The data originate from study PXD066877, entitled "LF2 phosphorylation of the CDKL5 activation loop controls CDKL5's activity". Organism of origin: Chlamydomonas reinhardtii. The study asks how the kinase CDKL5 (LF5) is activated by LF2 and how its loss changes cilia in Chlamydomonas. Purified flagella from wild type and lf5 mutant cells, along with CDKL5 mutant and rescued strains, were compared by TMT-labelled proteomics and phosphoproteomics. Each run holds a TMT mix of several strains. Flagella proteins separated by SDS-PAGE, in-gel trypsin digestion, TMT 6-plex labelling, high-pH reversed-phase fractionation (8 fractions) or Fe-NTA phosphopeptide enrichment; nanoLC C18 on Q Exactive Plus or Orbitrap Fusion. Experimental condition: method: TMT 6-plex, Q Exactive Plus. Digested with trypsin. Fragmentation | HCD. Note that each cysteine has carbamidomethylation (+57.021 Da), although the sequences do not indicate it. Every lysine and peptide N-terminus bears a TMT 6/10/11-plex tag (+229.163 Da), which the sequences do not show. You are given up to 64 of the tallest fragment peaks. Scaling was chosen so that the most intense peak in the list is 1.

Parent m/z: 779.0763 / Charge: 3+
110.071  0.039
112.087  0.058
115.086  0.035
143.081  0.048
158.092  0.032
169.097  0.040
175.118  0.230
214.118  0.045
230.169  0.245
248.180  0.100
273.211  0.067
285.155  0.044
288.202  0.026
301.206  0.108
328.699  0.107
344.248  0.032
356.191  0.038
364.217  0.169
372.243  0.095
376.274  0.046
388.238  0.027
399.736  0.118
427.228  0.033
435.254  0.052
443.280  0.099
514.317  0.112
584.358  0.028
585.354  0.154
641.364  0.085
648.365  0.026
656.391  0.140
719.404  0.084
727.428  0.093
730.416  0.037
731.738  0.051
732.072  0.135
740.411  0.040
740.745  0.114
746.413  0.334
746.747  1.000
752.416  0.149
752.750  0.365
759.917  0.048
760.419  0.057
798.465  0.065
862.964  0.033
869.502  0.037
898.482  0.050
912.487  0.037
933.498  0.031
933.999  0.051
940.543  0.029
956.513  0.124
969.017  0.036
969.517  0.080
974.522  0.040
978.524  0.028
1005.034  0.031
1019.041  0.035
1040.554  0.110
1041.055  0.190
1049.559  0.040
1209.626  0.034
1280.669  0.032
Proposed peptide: AAAAAAAAAAAGGRPGT(+79.97)AGTTTIR
Posterior probability: 0.99
Alternative assignments: none
Calculated monoisotopic mass: 2334.2008 Da | Matched intensity: 44% | Cleavages seen: 15 of 23 | Protein: Uncharacterized protein (CHLRE_05g236700v5, A0A2K3DSU5) | Protein positions: 1464-1487
Peak annotations:
y1: 175.118
y2: 288.202
y6: 648.365
y7: 719.404
b1: 301.206
b2: 372.243
b3: 443.280
b4: 514.317
b5: 585.354
b6: 656.391
b7: 727.428
b8: 798.465
b9: 869.502
b10: 940.543
b14(2+): 641.364
y1-NH3: 158.092
y10-H3PO4: 956.513
y22-H3PO4(2+): 933.498
y23-H3PO4(2+): 969.017
b17-H3PO4(2+): 759.917
a1: 273.211
a2: 344.248
parent-H3PO4(3+): 746.413
internal-AAA: 214.118
internal-AAAA: 285.155
immonium R-NH3: 112.087
whole tag: 230.169
b17-H3PO4(2+) iso1: 760.419
y22-H3PO4(2+) iso1: 933.999
y23-H3PO4(2+) iso1: 969.517